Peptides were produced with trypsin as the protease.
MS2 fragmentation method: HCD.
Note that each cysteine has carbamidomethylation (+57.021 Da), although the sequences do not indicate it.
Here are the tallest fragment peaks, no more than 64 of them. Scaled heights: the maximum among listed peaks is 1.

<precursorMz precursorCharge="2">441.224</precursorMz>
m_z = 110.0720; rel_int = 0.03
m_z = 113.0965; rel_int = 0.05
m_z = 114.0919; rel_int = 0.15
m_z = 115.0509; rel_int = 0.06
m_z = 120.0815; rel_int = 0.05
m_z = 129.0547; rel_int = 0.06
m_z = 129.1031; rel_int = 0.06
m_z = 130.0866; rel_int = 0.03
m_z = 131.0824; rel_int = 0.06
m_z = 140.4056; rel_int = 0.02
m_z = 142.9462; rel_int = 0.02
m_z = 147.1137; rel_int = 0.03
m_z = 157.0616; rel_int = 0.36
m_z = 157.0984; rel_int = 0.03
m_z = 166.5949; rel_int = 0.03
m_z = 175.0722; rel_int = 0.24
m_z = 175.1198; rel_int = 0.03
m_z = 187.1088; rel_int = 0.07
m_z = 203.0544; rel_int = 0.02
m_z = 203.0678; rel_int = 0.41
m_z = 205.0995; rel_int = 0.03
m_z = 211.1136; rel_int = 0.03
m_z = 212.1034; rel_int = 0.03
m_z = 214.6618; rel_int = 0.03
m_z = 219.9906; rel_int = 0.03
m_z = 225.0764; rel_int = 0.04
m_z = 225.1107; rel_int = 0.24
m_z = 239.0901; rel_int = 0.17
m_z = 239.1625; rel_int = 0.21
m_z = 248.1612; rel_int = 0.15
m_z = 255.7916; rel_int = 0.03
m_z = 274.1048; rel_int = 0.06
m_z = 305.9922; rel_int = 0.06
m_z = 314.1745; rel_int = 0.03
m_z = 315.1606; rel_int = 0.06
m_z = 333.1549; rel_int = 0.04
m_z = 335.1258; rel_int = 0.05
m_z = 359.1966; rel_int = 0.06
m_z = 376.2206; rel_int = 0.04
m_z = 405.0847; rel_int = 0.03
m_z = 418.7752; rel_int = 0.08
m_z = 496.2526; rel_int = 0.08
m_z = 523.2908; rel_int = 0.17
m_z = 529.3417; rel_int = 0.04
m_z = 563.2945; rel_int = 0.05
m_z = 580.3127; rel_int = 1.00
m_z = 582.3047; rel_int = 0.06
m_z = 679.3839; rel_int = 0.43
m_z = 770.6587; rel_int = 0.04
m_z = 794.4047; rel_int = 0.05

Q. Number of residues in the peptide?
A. Its length is 8 residues.

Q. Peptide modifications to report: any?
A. No.

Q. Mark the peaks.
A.
147.1137 → y1
248.1612 → y2
376.2206 → y3
523.2908 → y4
580.3127 → y5
679.3839 → y6
794.4047 → y7
203.0678 → b2
129.1031 → y1-H2O
130.0866 → y1-NH3
359.1966 → y3-NH3
175.0722 → a2
157.0984 → VG internal
205.0995 → GF internal
333.1549 → GFQ internal
120.0815 → F immonium

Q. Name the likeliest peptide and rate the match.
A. SDVGFQTK
P(correct): 0.99

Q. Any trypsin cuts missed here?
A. No missed sites.